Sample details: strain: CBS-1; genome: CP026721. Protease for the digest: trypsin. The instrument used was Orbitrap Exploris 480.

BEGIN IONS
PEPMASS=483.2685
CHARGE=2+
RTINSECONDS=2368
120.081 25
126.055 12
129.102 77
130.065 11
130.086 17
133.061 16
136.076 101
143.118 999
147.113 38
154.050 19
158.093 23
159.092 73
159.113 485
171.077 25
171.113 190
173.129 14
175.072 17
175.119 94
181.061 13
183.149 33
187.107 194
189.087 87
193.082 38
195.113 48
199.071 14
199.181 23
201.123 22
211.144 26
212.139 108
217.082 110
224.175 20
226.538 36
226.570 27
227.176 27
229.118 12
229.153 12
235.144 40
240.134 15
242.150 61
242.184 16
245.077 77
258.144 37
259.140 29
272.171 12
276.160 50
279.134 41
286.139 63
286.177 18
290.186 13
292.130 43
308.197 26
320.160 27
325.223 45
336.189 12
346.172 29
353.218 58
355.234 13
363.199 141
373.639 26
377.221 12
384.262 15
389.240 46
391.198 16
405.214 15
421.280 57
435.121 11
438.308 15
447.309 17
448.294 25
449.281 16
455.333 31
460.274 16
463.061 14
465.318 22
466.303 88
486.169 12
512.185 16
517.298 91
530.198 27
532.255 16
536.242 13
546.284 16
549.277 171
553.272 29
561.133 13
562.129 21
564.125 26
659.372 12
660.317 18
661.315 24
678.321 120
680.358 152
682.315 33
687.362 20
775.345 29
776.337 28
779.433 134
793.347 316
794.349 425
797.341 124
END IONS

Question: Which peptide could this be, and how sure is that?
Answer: SVVYGALEK
Estimated confidence: firm

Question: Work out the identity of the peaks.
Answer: y1+ (147.113), y3+ (389.240), y4+ (460.274), y5+ (517.298), y6+ (680.358), y7+ (779.433), b2+ (187.107), b3+ (286.177), y1-H2O+ (129.102), y1-NH3+ (130.086), y2-H2O+ (258.144), a2+ (159.113), internal-GAL (242.150), internal-YGA (292.130), internal-VYG (320.160), internal-VYGA (391.198), internal-YGAL (405.214), immonium Y (136.076)

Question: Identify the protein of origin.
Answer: Vitamin B12-dependent ribonucleotide reductase (CBS1_01785, A0ABX5QQ49), residues 2 to 10.

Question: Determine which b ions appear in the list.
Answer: b2 and b3.